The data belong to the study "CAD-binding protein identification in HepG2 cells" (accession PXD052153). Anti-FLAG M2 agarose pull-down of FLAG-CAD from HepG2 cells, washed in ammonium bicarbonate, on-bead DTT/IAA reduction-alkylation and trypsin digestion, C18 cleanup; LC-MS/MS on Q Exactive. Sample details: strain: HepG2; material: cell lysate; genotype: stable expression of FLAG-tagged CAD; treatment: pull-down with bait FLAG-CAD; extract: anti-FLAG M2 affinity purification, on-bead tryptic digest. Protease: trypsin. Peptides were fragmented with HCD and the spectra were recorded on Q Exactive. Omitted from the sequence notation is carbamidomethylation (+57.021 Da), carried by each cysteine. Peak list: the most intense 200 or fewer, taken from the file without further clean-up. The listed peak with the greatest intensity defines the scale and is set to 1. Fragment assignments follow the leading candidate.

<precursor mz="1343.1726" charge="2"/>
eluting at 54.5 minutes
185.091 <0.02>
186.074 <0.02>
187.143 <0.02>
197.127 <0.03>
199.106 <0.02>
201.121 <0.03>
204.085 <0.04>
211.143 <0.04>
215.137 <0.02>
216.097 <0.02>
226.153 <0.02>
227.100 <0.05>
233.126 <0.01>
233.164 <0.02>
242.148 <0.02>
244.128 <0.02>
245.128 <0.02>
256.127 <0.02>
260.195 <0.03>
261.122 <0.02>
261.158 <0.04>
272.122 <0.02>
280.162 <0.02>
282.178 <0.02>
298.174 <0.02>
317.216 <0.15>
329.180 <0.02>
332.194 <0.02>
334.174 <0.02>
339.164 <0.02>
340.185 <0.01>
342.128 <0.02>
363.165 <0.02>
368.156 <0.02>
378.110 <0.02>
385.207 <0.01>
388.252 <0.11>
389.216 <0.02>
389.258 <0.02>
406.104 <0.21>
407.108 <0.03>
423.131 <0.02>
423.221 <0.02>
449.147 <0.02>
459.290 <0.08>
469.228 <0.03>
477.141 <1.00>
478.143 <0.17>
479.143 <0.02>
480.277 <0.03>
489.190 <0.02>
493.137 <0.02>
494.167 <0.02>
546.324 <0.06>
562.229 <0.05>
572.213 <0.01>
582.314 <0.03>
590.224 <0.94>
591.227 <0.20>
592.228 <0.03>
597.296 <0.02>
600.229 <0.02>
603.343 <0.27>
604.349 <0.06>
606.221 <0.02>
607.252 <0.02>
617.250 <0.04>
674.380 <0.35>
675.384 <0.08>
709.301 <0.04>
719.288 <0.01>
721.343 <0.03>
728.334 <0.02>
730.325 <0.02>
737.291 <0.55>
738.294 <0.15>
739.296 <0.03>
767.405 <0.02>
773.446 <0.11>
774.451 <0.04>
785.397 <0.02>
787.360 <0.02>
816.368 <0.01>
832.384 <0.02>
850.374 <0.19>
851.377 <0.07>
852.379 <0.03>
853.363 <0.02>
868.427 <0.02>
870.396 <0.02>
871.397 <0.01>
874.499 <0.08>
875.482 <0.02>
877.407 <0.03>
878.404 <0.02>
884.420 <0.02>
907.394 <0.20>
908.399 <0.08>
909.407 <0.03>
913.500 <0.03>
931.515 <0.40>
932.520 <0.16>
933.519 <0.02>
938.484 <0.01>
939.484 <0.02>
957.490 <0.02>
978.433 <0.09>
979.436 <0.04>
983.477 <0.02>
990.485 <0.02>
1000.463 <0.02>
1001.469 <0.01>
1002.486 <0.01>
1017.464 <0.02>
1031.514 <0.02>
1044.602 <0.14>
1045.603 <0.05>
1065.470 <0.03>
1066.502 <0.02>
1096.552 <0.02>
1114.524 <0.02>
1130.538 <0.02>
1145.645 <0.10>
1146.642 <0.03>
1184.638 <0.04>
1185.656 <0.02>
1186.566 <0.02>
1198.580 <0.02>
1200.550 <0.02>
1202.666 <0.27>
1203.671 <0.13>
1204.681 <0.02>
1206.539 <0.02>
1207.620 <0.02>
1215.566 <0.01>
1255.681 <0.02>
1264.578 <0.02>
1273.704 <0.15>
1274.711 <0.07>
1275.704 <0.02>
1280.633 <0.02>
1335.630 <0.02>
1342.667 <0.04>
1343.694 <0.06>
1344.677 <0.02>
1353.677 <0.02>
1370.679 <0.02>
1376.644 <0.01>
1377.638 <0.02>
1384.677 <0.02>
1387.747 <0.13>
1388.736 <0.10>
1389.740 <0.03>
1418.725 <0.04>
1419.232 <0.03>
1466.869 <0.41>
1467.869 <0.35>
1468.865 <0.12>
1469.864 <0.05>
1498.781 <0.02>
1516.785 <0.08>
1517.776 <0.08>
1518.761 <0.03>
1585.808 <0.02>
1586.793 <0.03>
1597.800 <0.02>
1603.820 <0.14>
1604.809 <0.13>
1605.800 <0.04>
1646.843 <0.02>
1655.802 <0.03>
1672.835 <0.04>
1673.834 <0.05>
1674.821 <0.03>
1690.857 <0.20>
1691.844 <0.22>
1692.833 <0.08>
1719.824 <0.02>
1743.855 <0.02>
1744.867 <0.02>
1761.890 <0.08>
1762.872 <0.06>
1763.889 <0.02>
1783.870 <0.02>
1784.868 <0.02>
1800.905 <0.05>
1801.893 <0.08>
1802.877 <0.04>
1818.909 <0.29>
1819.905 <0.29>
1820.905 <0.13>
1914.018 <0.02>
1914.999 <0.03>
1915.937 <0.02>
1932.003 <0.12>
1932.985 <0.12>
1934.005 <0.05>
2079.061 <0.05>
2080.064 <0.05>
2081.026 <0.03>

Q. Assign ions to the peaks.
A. {"260.20": "y2", "317.22": "y3", "388.25": "y4", "459.29": "y5", "546.32": "y6", "603.34": "y7", "674.38": "y8", "773.45": "y9", "874.50": "y10", "931.52": "y11", "1044.60": "y12", "1145.65": "y13", "1202.67": "y14", "1273.70": "y15", "1387.75": "y16", "1516.79": "y17", "1603.82": "y18", "1690.86": "y19", "1761.89": "y20", "1818.91": "y21", "1932.00": "y22", "2079.06": "y23", "423.13": "b3", "494.17": "b4", "607.25": "b5", "913.50": "y11-H2O", "1498.78": "y17-H2O", "1585.81": "y18-H2O", "1586.79": "y18-NH3", "1672.84": "y19-H2O", "1673.83": "y19-NH3", "1800.91": "y21-H2O", "1801.89": "y21-NH3", "957.49": "y22-H2O++", "1031.51": "y23-NH3++", "187.14": "internal TL-CO", "197.13": "internal TL-H2O", "201.12": "internal TV", "215.14": "internal TL", "216.10": "internal GAS", "233.16": "internal LF-CO", "242.15": "internal LGA", "261.16": "internal LF", "329.18": "internal LGAS", "332.19": "internal FAL", "389.22": "internal FLGA", "389.26": "y4 isotope", "604.35": "y7 isotope", "675.38": "y8 isotope", "774.45": "y9 isotope", "932.52": "y11 isotope", "933.52": "y11 2nd isotope", "1045.60": "y12 isotope", "1146.64": "y13 isotope", "1203.67": "y14 isotope", "1204.68": "y14 2nd isotope", "1274.71": "y15 isotope", "1275.70": "y15 2nd isotope", "1517.78": "y17 isotope", "1819.91": "y21 isotope", "1820.91": "y21 2nd isotope", "2080.06": "y23 isotope"}

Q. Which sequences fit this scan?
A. CDFALFLGASSENAGTLGTVAGSAAGLK [0.99]

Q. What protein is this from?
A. Multifunctional protein CAD (CAD, P27708), residues 1529 to 1556.